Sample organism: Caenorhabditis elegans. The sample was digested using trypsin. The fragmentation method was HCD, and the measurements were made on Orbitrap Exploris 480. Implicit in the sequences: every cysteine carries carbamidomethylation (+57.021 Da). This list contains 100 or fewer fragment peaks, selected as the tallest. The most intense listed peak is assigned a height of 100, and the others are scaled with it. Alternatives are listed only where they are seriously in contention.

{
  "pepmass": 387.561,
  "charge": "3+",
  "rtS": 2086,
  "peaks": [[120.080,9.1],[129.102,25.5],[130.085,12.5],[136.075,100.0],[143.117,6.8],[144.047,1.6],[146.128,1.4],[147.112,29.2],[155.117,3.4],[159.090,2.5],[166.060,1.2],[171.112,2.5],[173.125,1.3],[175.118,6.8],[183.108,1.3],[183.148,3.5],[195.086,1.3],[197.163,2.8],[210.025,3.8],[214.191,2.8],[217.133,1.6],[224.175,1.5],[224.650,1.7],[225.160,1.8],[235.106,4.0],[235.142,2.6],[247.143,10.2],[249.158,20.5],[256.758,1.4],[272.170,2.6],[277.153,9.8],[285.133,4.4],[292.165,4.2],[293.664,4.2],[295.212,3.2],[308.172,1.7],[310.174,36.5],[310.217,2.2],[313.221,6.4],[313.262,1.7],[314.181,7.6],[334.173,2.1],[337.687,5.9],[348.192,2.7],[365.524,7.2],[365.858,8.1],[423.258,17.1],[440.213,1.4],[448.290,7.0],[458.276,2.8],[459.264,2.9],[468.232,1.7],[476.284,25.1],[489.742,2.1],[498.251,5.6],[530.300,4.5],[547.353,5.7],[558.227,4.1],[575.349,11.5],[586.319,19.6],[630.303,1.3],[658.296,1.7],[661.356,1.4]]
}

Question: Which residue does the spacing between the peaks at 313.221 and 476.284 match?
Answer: The difference is 163.063, which corresponds to tyrosine (Y), residue mass 163.063.

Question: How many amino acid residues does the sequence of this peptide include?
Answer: Residue count: 9.

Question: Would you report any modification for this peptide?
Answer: None to report.

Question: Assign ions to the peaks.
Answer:
129.102 → y1-H2O
130.085 → y1-NH3
136.075 → Imm-Y
147.112 → y1
214.191 → a2
224.175 → b2-H2O
225.160 → b2-NH3
235.106 → internal AY
249.158 → internal YL-CO
277.153 → internal YL
292.165 → y2-H2O
293.664 → y4²⁺
295.212 → b3-H2O
310.174 → y2
313.221 → b3
334.173 → internal AYV
348.192 → internal LAY
423.258 → y3
440.213 → internal YLY
448.290 → a4
458.276 → b4-H2O
476.284 → b4
547.353 → a5
575.349 → b5
586.319 → y4

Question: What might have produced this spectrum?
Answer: KLAYVYLYK
Certainty: 99%

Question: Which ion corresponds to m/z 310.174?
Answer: m/z 310.174, ion y2, the last 2 residues (YK), charge 1+.